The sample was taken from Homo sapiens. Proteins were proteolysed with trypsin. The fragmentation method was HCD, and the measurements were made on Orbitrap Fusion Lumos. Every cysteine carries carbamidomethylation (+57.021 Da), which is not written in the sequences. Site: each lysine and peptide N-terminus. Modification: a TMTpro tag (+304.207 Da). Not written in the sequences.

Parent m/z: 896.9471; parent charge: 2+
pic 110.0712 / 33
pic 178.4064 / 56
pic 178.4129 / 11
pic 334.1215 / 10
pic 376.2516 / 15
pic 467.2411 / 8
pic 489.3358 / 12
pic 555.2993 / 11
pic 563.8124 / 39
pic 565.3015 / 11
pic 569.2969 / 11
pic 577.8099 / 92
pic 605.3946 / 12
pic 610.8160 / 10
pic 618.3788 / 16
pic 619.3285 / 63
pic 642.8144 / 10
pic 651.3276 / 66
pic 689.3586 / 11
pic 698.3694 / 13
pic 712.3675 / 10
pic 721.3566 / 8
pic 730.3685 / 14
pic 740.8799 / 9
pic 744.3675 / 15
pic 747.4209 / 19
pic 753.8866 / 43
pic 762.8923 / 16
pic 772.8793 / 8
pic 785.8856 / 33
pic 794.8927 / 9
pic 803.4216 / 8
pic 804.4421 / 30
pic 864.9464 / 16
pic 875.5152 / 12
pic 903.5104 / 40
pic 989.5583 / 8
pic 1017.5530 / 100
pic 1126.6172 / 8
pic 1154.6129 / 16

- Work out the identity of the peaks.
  {"immonium H": 110.0712, "int. M[Oxidation]W": 334.1215, "b1+": 376.2516, "b2+": 489.3358, "b8-NH3++": 569.2969, "b8++": 577.8099, "b3+": 618.3788, "b9-NH3++": 642.8144, "b9++": 651.3276, "b10++": 744.3675, "b4+": 747.4209, "b11-H2O++": 785.8856, "b11++": 794.8927, "b5+": 804.4421, "prec-CH4SO++": 864.9464, "a6+": 875.5152, "b6+": 903.5104, "a7+": 989.5583, "b7+": 1017.5530, "a8+": 1126.6172, "b8+": 1154.6129}

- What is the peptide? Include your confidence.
  AIEEGVNHM[Oxidation]WTVS
How sure: near certain

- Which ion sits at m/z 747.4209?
  The signal at m/z 747.4209 corresponds to b4+, namely the first 4 residues (AIEE), charge 1+.